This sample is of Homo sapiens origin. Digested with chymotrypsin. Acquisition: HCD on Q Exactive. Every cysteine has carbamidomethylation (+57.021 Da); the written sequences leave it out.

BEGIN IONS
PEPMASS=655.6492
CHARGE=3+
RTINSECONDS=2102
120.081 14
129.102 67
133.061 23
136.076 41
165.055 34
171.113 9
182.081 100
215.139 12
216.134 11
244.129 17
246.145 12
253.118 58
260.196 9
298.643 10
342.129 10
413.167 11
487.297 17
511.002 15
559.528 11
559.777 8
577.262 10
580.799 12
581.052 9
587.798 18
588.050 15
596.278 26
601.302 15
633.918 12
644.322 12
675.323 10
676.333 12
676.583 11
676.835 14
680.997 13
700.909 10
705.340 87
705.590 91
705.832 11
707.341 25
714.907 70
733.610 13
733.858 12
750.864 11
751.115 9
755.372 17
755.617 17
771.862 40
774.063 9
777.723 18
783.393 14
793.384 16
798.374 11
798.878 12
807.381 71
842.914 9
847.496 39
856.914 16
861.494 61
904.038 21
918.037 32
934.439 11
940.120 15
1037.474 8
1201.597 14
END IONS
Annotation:
| m/z | ion |
|---|---|
| 182.081 | y1 +Y |
| 253.118 | y2 +A |
| 577.262 | b5 |
| 1201.597 | b11 |
| 601.302 | b11++ |
| 707.341 | b13++ +PD |
| 771.862 | b14++ +E |
| 807.381 | b15++ +A |
| 856.914 | b16++ +V |
| 842.914 | y16-H2O++ |
| 798.374 | b15-H2O++ |
| 342.129 | int. PDE |
| 413.167 | int. PDEA |
| 120.081 | Imm-F |
| 136.076 | Imm-Y |
| 798.878 | b15-H2O++ isotope |
Peptide candidates: {"FN(deam)GKEPSRGINPDEAVAY": 0.85}
Mods: deamidation on N2; Precursor mass error: -0.9 ppm; Share of listed intensity explained: 31%; Backbone bonds with an ion: 7 of 17; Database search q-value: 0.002; Protein's organism: Homo sapiens; Precursor neutral mass: 1963.926 Da